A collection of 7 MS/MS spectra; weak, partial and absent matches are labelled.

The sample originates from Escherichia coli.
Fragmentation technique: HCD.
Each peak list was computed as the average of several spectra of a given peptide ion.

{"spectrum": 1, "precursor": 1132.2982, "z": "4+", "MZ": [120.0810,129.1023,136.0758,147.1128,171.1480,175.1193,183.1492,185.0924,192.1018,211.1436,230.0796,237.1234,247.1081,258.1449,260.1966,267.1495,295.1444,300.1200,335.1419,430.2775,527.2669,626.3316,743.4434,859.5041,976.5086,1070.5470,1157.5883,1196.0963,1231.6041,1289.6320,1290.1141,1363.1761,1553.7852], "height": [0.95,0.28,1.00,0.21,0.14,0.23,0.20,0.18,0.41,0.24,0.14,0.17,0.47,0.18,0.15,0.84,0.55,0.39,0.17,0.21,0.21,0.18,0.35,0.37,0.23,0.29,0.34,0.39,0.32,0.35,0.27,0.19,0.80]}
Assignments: 136.0758 = immonium Y | 120.0810 = immonium F | 1553.7852 = y15 | 247.1081 = b2-H2O | 300.1200 = int SPD | 1196.0963 = y22^2+ | 743.4434 = y7 | 1157.5883 = y11 | 1231.6041 = y23^2+ | 1070.5470 = y10 | 175.1193 = y1 | 527.2669 = y10-NH3^2+ | 430.2775 = y4 | 185.0924 = int SP | 258.1449 = int KE | 237.1234 = a2
Candidate: YTSPDPC(cam)AGLADKELLAFDAPDLDLFHPAEVSPDDAIELAAR
ID confidence: tentative

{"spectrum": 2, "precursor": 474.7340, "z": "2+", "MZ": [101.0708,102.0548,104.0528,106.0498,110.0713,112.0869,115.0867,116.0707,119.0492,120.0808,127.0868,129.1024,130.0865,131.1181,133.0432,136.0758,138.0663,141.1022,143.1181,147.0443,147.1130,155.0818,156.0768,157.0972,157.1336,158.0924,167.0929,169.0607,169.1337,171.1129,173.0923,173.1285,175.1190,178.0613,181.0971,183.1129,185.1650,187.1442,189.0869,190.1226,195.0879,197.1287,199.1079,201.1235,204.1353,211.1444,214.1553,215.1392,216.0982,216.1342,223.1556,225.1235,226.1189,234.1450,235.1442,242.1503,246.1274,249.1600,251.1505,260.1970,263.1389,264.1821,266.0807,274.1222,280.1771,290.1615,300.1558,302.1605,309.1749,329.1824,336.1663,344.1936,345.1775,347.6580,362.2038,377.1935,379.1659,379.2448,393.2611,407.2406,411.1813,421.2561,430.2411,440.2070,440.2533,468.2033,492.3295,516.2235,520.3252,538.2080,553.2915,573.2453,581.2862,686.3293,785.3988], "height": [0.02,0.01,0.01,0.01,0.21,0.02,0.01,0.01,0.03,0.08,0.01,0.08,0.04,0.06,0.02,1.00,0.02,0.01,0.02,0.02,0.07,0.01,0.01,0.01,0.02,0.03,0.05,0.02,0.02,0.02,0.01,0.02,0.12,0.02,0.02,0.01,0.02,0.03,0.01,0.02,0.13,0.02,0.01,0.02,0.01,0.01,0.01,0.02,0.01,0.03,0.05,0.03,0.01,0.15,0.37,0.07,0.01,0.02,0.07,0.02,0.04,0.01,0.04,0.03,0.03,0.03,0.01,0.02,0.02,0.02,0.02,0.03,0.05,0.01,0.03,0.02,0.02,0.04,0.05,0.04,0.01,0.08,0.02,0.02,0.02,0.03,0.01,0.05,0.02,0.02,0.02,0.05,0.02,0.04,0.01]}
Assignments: 136.0758 = immonium Y | 235.1442 = a2 | 110.0713 = immonium H | 195.0879 = int GH | 421.2561 = int IGHL | 251.1505 = int HL | 223.1556 = int HL-CO | 516.2235 = y4 | 573.2453 = y5 | 167.0929 = int GH-CO | 686.3293 = y6 | 407.2406 = int VIGH | 263.1389 = b2 | 266.0807 = y2 | 274.1222 = int LC(cam) | 468.2033 = int GHLC(cam) | 379.1659 = y3 | 143.1181 = int IG-CO | 133.0432 = immonium C(cam) | 171.1129 = int IG | 411.1813 = int HLC(cam) | 246.1274 = int LC(cam)-CO | 785.3988 = y7 | 106.0498 = y1
Candidate: YVIGHLC(cam)S
ID confidence: confident
Modifications: carbamidomethylation on C7
Bonds covered: 7 of 7

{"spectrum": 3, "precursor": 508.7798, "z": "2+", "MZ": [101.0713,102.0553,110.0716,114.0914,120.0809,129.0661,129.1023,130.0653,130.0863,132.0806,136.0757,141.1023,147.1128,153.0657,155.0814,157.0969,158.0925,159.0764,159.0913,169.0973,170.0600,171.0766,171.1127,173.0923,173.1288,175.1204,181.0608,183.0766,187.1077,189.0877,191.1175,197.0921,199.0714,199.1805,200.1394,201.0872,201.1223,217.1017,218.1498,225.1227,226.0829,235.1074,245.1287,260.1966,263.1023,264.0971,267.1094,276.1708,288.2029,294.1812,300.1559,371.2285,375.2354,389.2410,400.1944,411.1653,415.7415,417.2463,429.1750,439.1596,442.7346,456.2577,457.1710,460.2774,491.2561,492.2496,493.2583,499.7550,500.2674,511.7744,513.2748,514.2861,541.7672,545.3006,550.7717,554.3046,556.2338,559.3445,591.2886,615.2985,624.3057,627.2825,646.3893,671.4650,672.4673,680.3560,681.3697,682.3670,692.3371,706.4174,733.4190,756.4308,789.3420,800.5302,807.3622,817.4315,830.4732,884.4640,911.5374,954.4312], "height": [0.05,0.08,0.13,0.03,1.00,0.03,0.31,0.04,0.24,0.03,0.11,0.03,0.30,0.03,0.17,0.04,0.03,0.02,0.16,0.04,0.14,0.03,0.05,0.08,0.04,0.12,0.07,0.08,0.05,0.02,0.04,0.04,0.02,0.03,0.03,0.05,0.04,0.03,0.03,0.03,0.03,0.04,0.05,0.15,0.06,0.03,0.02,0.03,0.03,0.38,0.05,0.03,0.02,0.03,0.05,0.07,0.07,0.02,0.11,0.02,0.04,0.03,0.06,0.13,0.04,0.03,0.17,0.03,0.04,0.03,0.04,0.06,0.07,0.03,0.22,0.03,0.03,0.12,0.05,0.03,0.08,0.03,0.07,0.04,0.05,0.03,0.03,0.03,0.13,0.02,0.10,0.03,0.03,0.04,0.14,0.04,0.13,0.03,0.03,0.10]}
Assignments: 159.0913 = immonium W | 830.4732 = y8 | 175.1204 = y1 | 733.4190 = y7 | 646.3893 = y6 | 415.7415 = y8^2+ | 500.2674 = parent-NH3^2+ | 158.0925 = y1-NH3 | 375.2354 = y3
Candidate: WPSGTITVR
ID confidence: fairly confident
Modifications: none
Bonds covered: 5 of 8

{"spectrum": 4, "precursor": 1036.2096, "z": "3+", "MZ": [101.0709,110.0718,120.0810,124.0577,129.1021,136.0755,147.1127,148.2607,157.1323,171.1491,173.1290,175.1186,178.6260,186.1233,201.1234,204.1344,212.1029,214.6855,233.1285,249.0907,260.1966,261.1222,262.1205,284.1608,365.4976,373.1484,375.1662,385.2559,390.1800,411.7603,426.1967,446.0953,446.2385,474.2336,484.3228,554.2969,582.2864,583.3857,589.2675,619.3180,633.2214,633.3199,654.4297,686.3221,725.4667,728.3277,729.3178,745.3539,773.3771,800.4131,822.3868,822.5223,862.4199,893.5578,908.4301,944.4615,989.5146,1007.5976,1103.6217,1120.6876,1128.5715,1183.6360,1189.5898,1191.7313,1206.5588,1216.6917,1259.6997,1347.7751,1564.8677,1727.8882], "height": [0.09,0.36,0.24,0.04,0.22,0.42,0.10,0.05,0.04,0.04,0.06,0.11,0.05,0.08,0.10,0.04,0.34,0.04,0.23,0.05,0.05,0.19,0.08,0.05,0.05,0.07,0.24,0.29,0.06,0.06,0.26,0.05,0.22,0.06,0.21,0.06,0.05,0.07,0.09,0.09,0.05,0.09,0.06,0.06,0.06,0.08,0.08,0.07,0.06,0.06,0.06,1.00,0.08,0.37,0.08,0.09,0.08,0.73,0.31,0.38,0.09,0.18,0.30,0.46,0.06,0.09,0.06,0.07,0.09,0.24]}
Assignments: 822.5223 = y8 | 1007.5976 = y10 | 1191.7313 = y12 | 136.0755 = immonium Y | 1120.6876 = y11 | 893.5578 = y9 | 110.0718 = immonium H | 212.1029 = int PN | 385.2559 = y3 | 426.1967 = int PNVD | 375.1662 = b3 | 1727.8882 = y17 | 233.1285 = a2 | 446.2385 = a4 | 484.3228 = y4 | 261.1222 = b2 | 175.1186 = y1 | 1564.8677 = y16 | 589.2675 = b5 | 728.3277 = b7-NH3 | 262.1205 = b2 isotope | 583.3857 = y5 | 745.3539 = b7 | 474.2336 = b4 | 654.4297 = y6 | 725.4667 = y7 | 1259.6997 = y25^2+ | 411.7603 = y8^2+ | 582.2864 = int PNVDGV
Candidate: YPNVDGVVGLN(deam)HLYGC(cam)GVAINAPAAVVPIR
ID confidence: confident
Modifications: deamidation on N11 and carbamidomethylation on C16
Bonds covered: 18 of 29
Taxon: Escherichia coli

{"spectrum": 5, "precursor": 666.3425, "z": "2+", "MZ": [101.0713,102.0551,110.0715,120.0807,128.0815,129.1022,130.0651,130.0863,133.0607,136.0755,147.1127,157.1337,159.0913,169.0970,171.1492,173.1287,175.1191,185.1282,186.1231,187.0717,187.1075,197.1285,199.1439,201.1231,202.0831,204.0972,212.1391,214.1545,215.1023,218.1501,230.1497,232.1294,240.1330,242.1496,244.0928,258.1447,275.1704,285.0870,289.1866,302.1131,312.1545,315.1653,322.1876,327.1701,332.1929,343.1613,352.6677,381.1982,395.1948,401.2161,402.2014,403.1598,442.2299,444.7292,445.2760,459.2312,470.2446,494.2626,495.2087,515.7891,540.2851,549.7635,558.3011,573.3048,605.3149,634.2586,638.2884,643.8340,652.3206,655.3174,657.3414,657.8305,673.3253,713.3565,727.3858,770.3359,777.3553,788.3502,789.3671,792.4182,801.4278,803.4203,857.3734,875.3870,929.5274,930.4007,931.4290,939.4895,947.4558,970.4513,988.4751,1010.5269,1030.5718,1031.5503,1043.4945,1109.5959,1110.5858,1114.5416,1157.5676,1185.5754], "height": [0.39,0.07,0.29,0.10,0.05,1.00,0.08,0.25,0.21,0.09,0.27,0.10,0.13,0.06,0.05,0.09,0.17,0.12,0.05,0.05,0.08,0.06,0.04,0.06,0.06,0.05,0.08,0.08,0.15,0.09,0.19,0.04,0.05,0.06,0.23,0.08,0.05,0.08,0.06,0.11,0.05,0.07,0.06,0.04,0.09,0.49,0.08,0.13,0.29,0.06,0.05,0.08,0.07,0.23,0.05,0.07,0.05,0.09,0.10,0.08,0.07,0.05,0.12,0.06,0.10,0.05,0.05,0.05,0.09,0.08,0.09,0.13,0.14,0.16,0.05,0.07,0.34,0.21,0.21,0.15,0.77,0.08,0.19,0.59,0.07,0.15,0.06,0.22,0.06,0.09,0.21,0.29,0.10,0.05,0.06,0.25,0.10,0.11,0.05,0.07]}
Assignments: 129.1022 = y1-H2O | 801.4278 = y7 | 101.0713 = immonium Q | 147.1127 = y1 | 130.0863 = y1-NH3 | 159.0913 = immonium W | 657.8305 = parent-NH3^2+ | 302.1131 = b2 | 605.3149 = y5 | 1030.5718 = y9 | 332.1929 = y3 | 657.3414 = parent-H2O^2+ | 515.7891 = y9^2+ | 258.1447 = y2-NH3 | 655.3174 = int PVC(cam)IGQ | 403.1598 = b3 | 1185.5754 = b10 | 315.1653 = y3-NH3 | 442.2299 = int DTKP | 929.5274 = y8 | 573.3048 = y10^2+ | 401.2161 = y7^2+ | 445.2760 = y4 | 470.2446 = int PVC(cam)I | 727.3858 = b6 | 1157.5676 = a10 | 275.1704 = y2
Candidate: WDTKPVC(cam)IGQK
ID confidence: confident
Modifications: carbamidomethylation on C7
Bonds covered: 9 of 10
Taxon: Escherichia coli

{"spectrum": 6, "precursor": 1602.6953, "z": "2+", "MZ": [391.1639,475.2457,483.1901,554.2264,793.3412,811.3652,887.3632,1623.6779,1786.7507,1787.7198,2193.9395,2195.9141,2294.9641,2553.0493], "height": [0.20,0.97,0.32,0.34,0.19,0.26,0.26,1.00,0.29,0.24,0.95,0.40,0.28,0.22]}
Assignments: 1623.6779 = y12 | 475.2457 = y3 | 2193.9395 = y16 | 554.2264 = b5 | 483.1901 = b4 | 1786.7507 = y13 | 2294.9641 = y17 | 887.3632 = y6 | 811.3652 = b8 | 391.1639 = int GFDA | 793.3412 = b8-H2O
Candidate: YGFDAVSAVTPFYYPFSFEEHC(cam)DHYR
ID confidence: fairly confident
Modifications: carbamidomethylation on C22
Bonds covered: 9 of 25
Taxon: Escherichia coli

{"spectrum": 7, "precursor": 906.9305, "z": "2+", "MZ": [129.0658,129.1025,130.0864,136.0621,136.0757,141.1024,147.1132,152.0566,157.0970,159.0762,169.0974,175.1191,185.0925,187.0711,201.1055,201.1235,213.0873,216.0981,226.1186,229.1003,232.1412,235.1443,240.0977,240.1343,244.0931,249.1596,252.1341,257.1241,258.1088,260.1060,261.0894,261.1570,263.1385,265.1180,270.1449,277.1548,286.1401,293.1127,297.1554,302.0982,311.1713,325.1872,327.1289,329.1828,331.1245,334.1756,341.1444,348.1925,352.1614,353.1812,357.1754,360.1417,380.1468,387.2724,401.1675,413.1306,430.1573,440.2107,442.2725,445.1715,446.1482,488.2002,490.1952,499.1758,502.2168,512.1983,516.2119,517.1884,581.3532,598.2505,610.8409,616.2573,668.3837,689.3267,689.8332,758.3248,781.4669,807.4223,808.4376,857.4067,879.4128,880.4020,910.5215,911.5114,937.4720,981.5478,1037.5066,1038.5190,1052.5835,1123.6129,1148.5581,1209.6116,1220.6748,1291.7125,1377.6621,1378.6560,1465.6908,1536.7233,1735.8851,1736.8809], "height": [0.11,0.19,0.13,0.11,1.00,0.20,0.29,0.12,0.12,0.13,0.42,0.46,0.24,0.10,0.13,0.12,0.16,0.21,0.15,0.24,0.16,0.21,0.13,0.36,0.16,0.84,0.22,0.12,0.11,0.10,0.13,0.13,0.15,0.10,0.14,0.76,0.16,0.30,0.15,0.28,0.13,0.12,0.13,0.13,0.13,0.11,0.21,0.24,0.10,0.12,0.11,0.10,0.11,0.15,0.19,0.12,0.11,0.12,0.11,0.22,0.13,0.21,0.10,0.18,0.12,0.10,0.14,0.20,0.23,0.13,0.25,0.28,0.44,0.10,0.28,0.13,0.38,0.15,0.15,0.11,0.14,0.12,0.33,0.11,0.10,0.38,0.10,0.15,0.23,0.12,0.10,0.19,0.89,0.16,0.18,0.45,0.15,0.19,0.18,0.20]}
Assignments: 136.0757 = immonium Y | 249.1596 = a2 | 277.1548 = b2 | 1378.6560 = y12 | 147.1132 = y1 | 689.8332 = y12^2+ | 348.1925 = b3 | 129.1025 = y1-H2O | 1536.7233 = y14 | 1465.6908 = y13 | 808.4376 = y7 isotope | 807.4223 = y7 | 130.0864 = y1-NH3 | 758.3248 = b7-H2O | 360.1417 = int ETE | 1037.5066 = y9 | 1148.5581 = y10-H2O
Candidate: YLASPDETEGFDDLIK
ID confidence: fairly confident
Modifications: none
Bonds covered: 6 of 15